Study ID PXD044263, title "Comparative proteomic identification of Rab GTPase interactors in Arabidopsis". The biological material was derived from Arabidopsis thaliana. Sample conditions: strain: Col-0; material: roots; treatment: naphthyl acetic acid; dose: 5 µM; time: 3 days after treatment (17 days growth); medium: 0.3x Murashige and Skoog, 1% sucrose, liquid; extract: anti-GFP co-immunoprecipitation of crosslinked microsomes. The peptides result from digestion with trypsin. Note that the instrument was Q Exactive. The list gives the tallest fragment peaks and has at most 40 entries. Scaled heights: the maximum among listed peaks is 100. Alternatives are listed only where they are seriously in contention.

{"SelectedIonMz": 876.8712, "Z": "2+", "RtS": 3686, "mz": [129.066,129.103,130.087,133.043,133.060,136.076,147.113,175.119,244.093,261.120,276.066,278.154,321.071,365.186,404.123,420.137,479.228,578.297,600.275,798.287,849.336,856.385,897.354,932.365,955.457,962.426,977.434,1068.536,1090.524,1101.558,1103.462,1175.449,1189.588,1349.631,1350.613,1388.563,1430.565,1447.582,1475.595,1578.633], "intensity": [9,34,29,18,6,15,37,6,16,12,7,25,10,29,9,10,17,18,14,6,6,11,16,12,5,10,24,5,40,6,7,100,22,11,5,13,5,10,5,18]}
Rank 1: not identified
Neutral mass: 1751.728 Da